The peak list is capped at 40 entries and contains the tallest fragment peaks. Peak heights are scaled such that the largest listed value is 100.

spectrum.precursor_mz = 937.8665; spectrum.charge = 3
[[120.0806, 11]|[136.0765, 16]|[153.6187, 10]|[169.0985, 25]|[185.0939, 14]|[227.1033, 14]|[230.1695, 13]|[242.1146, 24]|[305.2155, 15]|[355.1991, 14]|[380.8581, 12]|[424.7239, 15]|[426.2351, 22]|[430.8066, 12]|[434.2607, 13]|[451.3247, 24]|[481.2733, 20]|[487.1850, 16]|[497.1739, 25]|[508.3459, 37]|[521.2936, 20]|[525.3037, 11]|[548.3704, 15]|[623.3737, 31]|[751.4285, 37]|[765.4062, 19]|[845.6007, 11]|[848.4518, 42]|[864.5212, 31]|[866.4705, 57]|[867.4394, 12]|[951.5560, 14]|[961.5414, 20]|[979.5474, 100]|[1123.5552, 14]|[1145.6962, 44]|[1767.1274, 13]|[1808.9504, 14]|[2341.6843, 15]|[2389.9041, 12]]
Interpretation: (tmtpro)-ESPFTLPSGLAVYPAILQDGK(tmtpro)
ID confidence: very high, 99%
Competing matches: none
Modified residues: a TMTpro tag on the N-terminus and a TMTpro tag on K21
Calculated mass: 2810.5715 Da
Intensity explained: 70%
Cleavages seen: 10 of 20
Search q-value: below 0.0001
From protein: Protein-associating with the carboxyl-terminal domain of ezrin (Scyl3, Q9DBQ7)
Location: 15-35
Taxon: Mus musculus
Precursor neutral mass: 2810.578 Da
Residues whose order the peaks leave open: P3-T5, P7-Y13, P14-I16
Fragment ions: Imm-F (120.08), Imm-Y (136.08), internal PA (169.10), internal SP (185.09), internal PSG (242.11), whole tag (305.22), internal LPSG (355.20), internal PSGLA (426.24), b1 (434.26), y1 (451.32), y2 (508.35), b2 (521.29), internal PSGLAV (525.30), y3 (623.37), y4 (751.43), b5-H2O (848.45), y5 (864.52), b5 (866.47), a6 (951.56), b6-H2O (961.54), b6 (979.55), y8 (1145.70)

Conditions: Sample: Mus musculus. The sample: material: medial prefrontal cortex. Proteins were proteolysed with trypsin. What were the spectra measured on? Orbitrap Fusion Lumos.